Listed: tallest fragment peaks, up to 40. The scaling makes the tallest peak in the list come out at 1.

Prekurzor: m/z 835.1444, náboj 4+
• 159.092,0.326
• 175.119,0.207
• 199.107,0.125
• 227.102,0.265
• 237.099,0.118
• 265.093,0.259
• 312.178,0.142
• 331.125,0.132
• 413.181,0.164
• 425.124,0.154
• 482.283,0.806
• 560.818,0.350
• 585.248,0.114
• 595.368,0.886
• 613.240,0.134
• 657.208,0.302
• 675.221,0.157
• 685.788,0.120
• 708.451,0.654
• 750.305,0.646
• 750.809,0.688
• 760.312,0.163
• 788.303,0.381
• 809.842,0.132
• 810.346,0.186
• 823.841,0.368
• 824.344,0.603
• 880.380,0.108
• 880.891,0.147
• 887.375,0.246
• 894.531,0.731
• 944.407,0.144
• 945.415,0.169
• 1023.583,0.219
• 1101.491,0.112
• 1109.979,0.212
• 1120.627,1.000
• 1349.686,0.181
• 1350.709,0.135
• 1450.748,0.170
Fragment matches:
* 175.119 = y1
* 312.178 = y2
* 482.283 = y4
* 595.368 = y5
* 708.451 = y6
* 894.531 = y7
* 1023.583 = y8
* 1120.627 = y9
* 560.818 = y9²⁺
* 1349.686 = y12
* 1450.748 = y13
* 265.093 = b2
* 425.124 = b3
* 675.221 = b5
* 788.303 = b6
* 887.375 = b7
* 685.788 = b12²⁺
* 750.305 = b13²⁺
* 823.841 = b14²⁺
* 880.380 = b15²⁺
* 657.208 = b5-H2O
* 237.099 = a2
* 760.312 = a6
* 199.107 = internal PE-CO
* 227.102 = internal PE
* 331.125 = internal TGGD
* 413.181 = internal PEW
* 159.092 = immonium W
* 750.809 = b13²⁺ M+1
* 824.344 = b14²⁺ M+1
Potential peptides:
#1 H[+15.9949]Q[-17.0265]C[+57.0215]SYLVGSHMAEFLQTGGDPEWLLGLHR 0.75
Measured neutral mass: 3336.548 Da

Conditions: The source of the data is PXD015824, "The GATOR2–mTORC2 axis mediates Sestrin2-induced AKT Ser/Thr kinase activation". The origin of the sample is Homo sapiens. Sample details: strain: HepG2; material: cell lysate; extract: anti-Flag pull-down; time: 24 h after adenovirus. Protease: trypsin. Peptides were fragmented with HCD and the spectra were recorded on Orbitrap Fusion.